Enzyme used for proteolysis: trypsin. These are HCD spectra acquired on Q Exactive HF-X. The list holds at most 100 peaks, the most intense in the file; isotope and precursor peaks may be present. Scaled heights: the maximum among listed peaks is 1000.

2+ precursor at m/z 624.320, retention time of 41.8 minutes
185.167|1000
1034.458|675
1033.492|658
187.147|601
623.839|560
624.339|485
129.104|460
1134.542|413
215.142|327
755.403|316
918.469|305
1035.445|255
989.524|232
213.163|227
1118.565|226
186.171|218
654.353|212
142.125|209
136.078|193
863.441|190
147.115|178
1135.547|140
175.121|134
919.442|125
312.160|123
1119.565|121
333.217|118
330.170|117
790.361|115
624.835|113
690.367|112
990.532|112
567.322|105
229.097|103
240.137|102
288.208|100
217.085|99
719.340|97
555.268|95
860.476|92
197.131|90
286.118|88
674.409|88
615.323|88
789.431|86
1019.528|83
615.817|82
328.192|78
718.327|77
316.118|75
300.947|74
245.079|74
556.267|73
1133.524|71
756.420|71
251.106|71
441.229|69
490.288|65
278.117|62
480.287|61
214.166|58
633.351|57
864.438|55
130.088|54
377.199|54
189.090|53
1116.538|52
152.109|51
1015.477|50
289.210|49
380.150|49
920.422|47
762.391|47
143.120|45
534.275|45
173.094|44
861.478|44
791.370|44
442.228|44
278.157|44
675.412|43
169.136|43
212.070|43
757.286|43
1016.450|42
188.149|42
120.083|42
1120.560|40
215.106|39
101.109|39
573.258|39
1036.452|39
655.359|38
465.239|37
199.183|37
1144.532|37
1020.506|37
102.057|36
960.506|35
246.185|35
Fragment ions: 147.115 [y1 +K], 246.185 [y2 +V], 333.217 [y3 +S], 480.287 [y4 +F], 567.322 [y5 +S], 654.353 [y6 +S], 755.403 [y7 +T], 918.469 [y8 +Y], 1033.492 [y9 +D], 1134.542 [y10 +T], 215.142 [b2 +IT], 330.170 [b3 +D], 129.104 [y1-H2O], 130.088 [y1-NH3], 1015.477 [y9-H2O], 1116.538 [y10-H2O], 197.131 [b2-H2O], 312.160 [b3-H2O], 187.147 [a2], 380.150 [internal-TDY], 101.109 [K immonium], 120.083 [F immonium], 136.078 [Y immonium], 188.149 [a2 isotope], 655.359 [y6 isotope], 1135.547 [y10 isotope]
Best candidate: ITDYTSSFSVK, confident
Monoisotopic mass: 1246.6081 Da
Backbone bonds with an ion: 10 of 10
Protein: DNA polymerase III PolC-type (polC, A0AAW8RE42)
Protein's organism: Carnobacterium divergens
Neutral mass: 1246.625 Da
Stretches of unproven order: none